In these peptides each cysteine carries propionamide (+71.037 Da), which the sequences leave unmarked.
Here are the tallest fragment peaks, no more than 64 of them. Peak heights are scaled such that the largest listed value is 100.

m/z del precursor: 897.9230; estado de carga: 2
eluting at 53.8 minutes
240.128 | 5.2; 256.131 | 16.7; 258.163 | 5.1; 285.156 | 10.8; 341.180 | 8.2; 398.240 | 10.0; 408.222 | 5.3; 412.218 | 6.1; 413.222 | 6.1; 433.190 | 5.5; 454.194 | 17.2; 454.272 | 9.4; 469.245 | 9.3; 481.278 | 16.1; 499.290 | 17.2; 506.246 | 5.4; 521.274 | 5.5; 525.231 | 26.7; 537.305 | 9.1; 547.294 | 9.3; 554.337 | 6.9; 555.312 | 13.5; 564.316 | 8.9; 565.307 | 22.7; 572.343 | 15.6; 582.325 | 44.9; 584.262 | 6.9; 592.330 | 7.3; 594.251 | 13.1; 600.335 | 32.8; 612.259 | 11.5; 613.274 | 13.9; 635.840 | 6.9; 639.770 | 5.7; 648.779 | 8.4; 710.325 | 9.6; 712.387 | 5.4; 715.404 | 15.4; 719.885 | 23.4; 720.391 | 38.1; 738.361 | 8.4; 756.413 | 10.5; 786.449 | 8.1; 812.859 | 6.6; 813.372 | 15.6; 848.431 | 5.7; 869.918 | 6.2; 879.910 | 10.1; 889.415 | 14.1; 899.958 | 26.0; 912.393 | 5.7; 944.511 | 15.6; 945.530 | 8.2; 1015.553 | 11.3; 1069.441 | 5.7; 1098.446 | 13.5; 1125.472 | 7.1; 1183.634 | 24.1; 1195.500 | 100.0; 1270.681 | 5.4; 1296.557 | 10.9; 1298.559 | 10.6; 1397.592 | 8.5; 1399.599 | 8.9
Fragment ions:
* 506.246 = y_4+
* 710.325 = y_6+ +GF
* 912.393 = y_8+ +SD
* 1098.446 = y_10+ +GE
* 1195.500 = y_11+ +P
* 1296.557 = y_12+ +T
* 648.779 = y_12++
* 1397.592 = y_13+ +T
* 812.859 = y_15++ +NL
* 285.156 = b_3+ +GLN
* 398.240 = b_4+ +L
* 499.290 = b_5+ +T
* 600.335 = b_6+ +T
* 639.770 = y_12-H2O++
* 481.278 = b_5-H2O+
* 582.325 = b_6-H2O+
* 572.343 = a_6+
* 889.415 = precursor-NH3++
* 256.131 = int TPG
Suggested sequence: GLNLTTPGESDGFCANK [99%]
Mods: only the fixed ones
Monoisotopic mass: 1793.8254 Da
Precursor mass error: +3.4 ppm
Matched intensity: 41%
Bonds covered: 9 of 16
Precursor neutral mass: 1793.831 Da
Stretches of unproven order: G1-L2, G8-E9, S10-D11, G12-F13, C14-K17

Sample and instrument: Species sampled: Homo sapiens. Conditions of this sample: material: cerebral cortex; clinical group: Alzheimer disease; extract: sarkosyl-insoluble fraction. The protease used was trypsin. Acquisition was done on timsTOF Pro.